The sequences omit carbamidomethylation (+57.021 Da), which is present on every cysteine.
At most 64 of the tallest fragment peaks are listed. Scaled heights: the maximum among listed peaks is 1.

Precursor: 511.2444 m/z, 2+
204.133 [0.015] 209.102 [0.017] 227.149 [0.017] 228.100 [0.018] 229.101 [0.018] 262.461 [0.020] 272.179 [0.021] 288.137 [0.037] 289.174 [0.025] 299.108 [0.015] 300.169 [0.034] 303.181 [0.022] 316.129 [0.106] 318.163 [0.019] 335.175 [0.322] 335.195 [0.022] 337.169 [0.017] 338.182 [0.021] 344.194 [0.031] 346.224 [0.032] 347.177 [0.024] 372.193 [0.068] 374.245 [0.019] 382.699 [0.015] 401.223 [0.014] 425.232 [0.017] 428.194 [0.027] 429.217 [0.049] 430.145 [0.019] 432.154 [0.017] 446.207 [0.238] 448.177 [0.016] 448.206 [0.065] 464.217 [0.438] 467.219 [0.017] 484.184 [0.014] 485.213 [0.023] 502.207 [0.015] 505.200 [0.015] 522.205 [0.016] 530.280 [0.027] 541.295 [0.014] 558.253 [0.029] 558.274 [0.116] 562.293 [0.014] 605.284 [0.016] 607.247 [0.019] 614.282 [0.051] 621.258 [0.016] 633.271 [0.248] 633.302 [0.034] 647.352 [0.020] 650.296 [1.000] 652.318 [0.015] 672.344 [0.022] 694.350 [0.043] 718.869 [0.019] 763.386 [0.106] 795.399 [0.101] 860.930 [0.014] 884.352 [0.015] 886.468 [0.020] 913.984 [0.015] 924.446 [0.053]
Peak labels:
  204.133 y2 +GK
  335.175 y3 +M
  464.217 y4 +E
  650.296 y5 +W
  763.386 y6 +I
  372.193 b3 +[Glu->pyro-Glu]-EFI
  558.274 b4 +W
  446.207 y4-H2O
  633.271 y5-NH3
  344.194 a3
  530.280 a4
  288.137 int(WE-CO)
  300.169 int(IW)
  316.129 int(WE)
  429.217 int(IWE)
Putative IDs:
1) [Glu->pyro-Glu]-EFIWEMGK (prob. 0.75)
2) other (prob. 0.25)
Observed mass: 1020.474 Da

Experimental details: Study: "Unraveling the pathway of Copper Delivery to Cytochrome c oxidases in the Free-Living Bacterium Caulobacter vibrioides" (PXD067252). The sample derives from Caulobacter vibrioides NA1000. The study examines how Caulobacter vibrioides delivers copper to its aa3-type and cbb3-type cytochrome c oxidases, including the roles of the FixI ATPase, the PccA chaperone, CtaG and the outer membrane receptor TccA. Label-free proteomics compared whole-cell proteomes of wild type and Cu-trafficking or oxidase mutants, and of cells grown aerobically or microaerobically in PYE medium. Experimental condition: strain: NA1000; material: whole cells. Digestion enzyme: trypsin. The mass spectrometer used for acquisition was timsTOF Pro.